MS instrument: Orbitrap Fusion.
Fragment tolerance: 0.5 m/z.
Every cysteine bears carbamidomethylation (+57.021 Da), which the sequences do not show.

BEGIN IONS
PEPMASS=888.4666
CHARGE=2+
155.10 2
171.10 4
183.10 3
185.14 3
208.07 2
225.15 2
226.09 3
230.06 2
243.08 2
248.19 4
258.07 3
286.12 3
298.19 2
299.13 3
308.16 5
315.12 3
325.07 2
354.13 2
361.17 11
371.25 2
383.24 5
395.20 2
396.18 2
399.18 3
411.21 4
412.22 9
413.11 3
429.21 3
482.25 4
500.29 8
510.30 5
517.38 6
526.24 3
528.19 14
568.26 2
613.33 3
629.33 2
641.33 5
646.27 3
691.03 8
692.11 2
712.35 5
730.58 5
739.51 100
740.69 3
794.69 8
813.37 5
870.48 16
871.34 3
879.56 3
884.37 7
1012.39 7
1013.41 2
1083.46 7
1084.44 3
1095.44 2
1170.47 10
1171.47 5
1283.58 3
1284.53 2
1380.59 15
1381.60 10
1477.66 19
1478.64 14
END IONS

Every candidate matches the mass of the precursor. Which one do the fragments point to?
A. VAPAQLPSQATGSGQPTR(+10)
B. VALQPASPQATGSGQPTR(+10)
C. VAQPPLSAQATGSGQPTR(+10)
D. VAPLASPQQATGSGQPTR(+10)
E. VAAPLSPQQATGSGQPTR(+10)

C fits best.

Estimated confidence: 0.99
Ions assigned:
171.10: b2
185.14: y1
286.12: y2
299.13: b3
383.24: y3
396.18: b4
568.26: y5
691.03: y14^2+
712.35: y7
739.51: y15^2+
813.37: y8
879.56: precursor-H2O^2+
884.37: y9
1012.39: y10
1013.41: y10 iso1
1083.46: y11
1084.44: y11 iso1
1170.47: y12
1171.47: y12 iso1
1283.58: y13
1284.53: y13 iso1
1380.59: y14
1381.60: y14 iso1
1477.66: y15
1478.64: y15 iso1